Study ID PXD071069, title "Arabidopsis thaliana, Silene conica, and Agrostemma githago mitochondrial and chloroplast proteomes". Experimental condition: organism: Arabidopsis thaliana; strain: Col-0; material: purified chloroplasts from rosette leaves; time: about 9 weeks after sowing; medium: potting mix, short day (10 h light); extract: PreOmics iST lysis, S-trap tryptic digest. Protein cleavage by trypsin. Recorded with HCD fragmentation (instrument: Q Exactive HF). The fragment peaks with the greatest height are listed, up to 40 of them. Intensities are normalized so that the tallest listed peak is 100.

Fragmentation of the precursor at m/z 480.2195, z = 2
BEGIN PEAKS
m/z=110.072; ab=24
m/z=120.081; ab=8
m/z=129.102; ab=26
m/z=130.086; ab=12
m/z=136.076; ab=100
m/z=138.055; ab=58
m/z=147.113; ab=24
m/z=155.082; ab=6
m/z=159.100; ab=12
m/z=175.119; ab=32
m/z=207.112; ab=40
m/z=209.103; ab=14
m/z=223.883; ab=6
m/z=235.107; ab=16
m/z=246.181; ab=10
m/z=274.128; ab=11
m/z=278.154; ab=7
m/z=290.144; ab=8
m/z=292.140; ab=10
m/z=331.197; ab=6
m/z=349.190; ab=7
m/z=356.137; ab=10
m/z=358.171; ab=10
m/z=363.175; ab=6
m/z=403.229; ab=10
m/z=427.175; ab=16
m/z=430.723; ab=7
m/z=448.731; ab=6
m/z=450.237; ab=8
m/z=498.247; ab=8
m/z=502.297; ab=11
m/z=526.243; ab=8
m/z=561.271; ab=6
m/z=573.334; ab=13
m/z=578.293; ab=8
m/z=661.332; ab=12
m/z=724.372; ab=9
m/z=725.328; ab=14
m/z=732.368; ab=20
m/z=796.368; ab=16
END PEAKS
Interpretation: YAM(+15.99)QTAMK (confidence 99%)
Mods: oxidation on M3
Molecular formula: C40H66N10O13S2
Monoisotopic mass: 958.4252 Da
Precursor mass error: -0.8 ppm
Intensity explained: 50%
Measured neutral mass: 958.424 Da
Residues the ladder does not order: none
Matched peaks:
147.11	y1
278.15	y2
349.19	y3
450.24	y4
578.29	y5
725.33	y6
796.37	y7
235.11	b2
129.10	y1-H2O
130.09	y1-NH3
561.27	y5-NH3
661.33	y6-CH4SO
732.37	y7-CH4SO
207.11	a2
136.08	imm Y